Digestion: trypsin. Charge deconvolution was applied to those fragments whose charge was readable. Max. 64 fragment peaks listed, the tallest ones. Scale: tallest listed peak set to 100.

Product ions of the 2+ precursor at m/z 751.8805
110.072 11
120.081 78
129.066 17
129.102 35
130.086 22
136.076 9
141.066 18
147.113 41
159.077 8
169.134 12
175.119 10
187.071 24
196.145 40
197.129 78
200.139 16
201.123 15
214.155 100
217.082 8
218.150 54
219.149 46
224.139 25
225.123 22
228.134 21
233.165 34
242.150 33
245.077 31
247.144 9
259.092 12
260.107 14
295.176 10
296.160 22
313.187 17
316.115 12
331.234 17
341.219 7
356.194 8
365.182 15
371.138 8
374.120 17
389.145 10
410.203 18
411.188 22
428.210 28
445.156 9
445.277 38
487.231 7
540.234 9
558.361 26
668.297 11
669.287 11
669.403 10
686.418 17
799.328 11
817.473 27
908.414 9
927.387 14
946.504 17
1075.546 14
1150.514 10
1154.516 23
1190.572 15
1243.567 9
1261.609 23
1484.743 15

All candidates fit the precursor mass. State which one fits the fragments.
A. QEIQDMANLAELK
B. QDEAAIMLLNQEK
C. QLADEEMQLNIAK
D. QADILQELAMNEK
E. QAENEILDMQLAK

QLADEEMQLNIAK (C). Matched b and y ion counts: 2 for A, 1 for B, 13 for C, 3 for D and 3 for E.

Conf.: 99%
Fragment matches:
a2 214.155
y2 218.150
y1 147.113
y4 445.277
y1-H2O 129.102
b2 242.150
int. DE 245.077
b4 428.210
y5 558.361
b2-H2O 224.139
int. AD 187.071
b10-H2O 1154.516
y11 1261.609
b3-NH3 296.160
b4-NH3 411.188
b2-NH3 225.123
y1-NH3 130.086
int. LN 228.134
b4-H2O 410.203
y8 946.504
int. DEE 374.120
y3 331.234
y6 686.418
b3 313.187
y2-H2O 200.139
y2-NH3 201.123
y10 1190.572
b8-H2O 927.387
int. MQ 260.107
y9 1075.546
int. ADE 316.115
int. EE 259.092
b7-H2O 799.328
b3-H2O 295.176
b5-NH3 540.234
int. ADEE 445.156
int. QLN 356.194
int. AD-CO 159.077
int. DE-CO 217.082
int. MQLN 487.231
int. LNI 341.219